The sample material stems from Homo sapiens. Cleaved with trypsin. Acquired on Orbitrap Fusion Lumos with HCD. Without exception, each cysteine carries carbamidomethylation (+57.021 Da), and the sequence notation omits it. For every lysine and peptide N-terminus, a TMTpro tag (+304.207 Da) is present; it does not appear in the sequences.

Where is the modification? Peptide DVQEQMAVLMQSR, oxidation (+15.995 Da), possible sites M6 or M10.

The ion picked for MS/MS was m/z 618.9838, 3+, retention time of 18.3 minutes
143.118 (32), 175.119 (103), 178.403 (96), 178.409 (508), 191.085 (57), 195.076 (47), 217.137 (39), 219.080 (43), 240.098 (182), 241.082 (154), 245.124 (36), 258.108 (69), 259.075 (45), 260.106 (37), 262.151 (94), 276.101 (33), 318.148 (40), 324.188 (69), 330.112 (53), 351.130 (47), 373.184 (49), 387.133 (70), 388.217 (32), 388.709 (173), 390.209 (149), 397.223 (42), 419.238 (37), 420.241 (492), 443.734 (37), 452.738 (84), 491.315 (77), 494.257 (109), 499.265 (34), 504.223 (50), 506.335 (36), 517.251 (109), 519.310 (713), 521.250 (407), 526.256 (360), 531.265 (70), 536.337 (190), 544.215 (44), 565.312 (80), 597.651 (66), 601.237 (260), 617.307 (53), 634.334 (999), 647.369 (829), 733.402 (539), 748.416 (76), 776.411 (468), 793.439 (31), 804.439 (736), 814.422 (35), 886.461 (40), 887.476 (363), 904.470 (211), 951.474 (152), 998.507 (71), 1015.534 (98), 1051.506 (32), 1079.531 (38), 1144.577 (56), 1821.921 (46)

Take y5 at 634.334, y6 at 733.402 and y7 at 804.439: this evidence fits M6 and not M10. Position of the modification: M6. Written out: DVQEQM[+15.9949]AVLMQSR.

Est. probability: 99%
Ion assignments: 175.119: y1 | 262.151: y2 | 390.209: y3 | 521.250: y4 | 634.334: y5 | 733.402: y6 | 804.439: y7 | 951.474: y8 | 1079.531: y9 | 420.241: b1 | 519.310: b2 | 647.369: b3 | 776.411: b4 | 904.470: b5 | 1051.506: b6 | 245.124: y2-17 | 373.184: y3-17 | 504.223: y4-17 | 617.307: y5-17 | 887.476: y8-64 | 1015.534: y9-64 | 531.265: y9-18^2 | 1144.577: y10-64 | 886.461: b5-18 | 491.315: a2 | 748.416: a4 | 597.651: prec-64^3 | 191.085: int M[+15.9949]A-28 | 219.080: int M[+15.9949]A | 240.098: int QE-18 | 258.108: int QE | 260.106: int MQ | 276.101: int QM[+15.9949] | 318.148: int M[+15.9949]AV